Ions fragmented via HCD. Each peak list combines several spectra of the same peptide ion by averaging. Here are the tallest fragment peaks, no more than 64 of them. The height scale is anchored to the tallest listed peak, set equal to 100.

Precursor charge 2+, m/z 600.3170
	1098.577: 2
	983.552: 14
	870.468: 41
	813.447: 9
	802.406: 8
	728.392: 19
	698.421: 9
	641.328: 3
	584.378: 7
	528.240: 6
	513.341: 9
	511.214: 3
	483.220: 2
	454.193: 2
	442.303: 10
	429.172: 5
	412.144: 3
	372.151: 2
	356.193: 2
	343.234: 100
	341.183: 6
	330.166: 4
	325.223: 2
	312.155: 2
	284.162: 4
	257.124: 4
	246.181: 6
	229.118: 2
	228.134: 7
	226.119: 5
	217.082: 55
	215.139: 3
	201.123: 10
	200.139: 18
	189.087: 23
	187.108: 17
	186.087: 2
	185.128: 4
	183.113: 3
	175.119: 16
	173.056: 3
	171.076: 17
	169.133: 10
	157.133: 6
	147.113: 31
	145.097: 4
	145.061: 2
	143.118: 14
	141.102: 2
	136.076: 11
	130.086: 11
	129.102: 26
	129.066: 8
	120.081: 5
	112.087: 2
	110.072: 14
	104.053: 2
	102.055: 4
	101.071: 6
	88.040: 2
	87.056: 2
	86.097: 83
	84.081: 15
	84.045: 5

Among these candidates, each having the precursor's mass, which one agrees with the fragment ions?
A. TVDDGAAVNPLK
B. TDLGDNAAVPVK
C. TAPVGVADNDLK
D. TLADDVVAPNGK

B fits best. Matching the b and y ions to the spectrum gives 3 for A, 13 for B, 2 for C and 3 for D.

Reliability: high, 99%
Peak labels:
ion	m/z
y3	343.234
immonium L/I	86.097
b2	217.082
y9	870.468
y1	147.113
y1-H2O	129.102
a2	189.087
immonium K-NH3	84.081
y10	983.552
y1-NH3	130.086
y4	442.303
internal-DL-CO	201.123
y7	698.421
y5	513.341
y8	813.447
y6	584.378
y2	246.181
b3	330.166
internal-NAA	257.124
internal-GD	173.056
internal-DL	229.118
y3-H2O	325.223
immonium D	88.040
internal-DNAA	372.151
y11	1098.577
internal-NA	186.087
internal-GD-CO	145.061
internal-NAAV	356.193
b3-H2O	312.155
immonium N	87.056